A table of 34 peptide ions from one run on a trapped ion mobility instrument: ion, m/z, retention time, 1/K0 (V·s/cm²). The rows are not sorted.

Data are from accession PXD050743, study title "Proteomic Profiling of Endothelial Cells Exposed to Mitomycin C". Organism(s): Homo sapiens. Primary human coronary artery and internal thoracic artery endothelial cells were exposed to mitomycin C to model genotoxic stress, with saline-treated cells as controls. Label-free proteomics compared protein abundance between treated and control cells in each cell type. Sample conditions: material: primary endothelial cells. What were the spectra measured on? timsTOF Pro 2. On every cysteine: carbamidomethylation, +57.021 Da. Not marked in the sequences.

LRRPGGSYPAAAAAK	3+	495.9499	8.7	0.888
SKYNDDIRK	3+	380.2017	6.0	0.699
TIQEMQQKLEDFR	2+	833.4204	32.4	1.109
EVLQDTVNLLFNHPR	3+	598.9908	53.3	0.861
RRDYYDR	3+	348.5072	5.7	0.690
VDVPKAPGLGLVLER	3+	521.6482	44.7	0.769
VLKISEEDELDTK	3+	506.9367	20.6	0.782
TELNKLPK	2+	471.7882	10.8	0.849
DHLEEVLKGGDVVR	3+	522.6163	25.7	0.832
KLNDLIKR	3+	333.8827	12.0	0.684
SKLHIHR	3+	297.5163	5.4	0.662
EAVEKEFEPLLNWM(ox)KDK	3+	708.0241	43.4	0.959
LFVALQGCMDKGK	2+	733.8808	29.1	1.048
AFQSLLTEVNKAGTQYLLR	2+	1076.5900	54.0	1.288
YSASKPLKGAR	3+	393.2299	6.4	0.748
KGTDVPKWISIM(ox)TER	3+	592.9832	33.9	0.870
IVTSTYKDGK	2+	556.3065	7.1	0.896
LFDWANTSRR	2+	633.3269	25.6	0.950
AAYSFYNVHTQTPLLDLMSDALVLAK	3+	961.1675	63.2	1.064
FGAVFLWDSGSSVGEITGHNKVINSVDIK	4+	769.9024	53.6	0.983
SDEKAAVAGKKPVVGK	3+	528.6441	7.1	0.857
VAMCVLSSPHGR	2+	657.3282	17.6	0.956
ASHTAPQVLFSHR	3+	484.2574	15.8	0.803
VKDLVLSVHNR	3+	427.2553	14.7	0.756
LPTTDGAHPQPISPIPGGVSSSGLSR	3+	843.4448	33.7	0.974
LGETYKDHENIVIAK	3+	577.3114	17.2	0.865
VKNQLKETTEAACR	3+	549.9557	7.6	0.825
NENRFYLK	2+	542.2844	13.8	0.869
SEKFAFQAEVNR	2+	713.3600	20.8	0.985
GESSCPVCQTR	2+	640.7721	7.2	0.905
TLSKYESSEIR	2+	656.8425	11.0	0.956
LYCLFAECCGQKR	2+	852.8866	27.5	1.119
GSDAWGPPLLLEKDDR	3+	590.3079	42.5	0.788
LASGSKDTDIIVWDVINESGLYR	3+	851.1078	59.3	0.937